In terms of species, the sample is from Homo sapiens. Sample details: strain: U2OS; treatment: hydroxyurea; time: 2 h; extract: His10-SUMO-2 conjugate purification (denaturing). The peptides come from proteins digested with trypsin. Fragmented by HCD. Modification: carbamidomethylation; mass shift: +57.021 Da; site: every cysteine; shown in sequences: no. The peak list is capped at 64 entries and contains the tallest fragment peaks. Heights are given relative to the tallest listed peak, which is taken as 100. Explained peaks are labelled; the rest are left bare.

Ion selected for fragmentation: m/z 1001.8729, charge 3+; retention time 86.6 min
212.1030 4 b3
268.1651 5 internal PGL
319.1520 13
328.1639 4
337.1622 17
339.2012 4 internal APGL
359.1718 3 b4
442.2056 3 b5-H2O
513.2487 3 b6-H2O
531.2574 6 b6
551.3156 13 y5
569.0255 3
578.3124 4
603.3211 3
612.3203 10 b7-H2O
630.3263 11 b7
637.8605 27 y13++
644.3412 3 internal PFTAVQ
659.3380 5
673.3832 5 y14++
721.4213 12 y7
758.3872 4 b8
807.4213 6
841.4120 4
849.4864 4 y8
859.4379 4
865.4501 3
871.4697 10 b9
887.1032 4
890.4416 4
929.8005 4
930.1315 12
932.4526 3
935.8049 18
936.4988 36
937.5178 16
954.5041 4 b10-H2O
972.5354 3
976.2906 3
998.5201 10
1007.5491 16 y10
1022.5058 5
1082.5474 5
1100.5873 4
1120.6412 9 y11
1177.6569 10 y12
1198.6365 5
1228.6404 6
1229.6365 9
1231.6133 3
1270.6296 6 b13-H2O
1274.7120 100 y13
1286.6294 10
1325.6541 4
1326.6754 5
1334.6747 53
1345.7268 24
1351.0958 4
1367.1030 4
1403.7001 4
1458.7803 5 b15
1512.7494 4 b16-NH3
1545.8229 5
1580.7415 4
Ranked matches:
#1 GGPFTAVQITNTTGLAQAPGLASQGISFGIK selected as M+1 (probable)
Bonds covered: 15 of 30 | Organism: Homo sapiens | Measured neutral mass: 3002.597 Da (M+1 peak)